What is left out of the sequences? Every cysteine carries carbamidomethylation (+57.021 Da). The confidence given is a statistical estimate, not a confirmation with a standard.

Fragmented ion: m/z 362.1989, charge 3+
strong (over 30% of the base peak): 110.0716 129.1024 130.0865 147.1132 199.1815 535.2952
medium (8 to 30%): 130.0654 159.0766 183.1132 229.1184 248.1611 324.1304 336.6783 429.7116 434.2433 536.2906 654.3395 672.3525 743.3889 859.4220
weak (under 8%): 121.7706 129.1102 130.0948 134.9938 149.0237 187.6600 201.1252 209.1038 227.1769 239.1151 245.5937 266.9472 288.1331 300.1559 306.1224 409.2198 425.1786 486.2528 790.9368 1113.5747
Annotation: y1 at 147.1132, y2 at 248.1611, y3 at 434.2433, y4 at 535.2952, y5 at 672.3525, y5²⁺ at 336.6783, y6 at 743.3889, y7²⁺ at 429.7116, y8²⁺ at 486.2528, b2 at 227.1769, y1-H2O at 129.1024, y1-NH3 at 130.0865, y5-H2O at 654.3395, a2 at 199.1815, LD-CO internal at 201.1252, AH internal at 209.1038, LD internal at 229.1184, HT internal at 239.1151, LDA internal at 300.1559, DAH internal at 324.1304, DAHT internal at 425.1786, immonium H at 110.0716
Peptide matches: {"LLDAHTWTK": "almost certain"}
Mods: none | Molecular formula: C50H77N13O14 | Theoretical neutral mass: 1083.5713 Da | Precursor mass error: +3.3 ppm | Explained intensity: 80% | Backbone bonds with an ion: 8 of 8

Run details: Derived from Homo sapiens. Fragmented using HCD.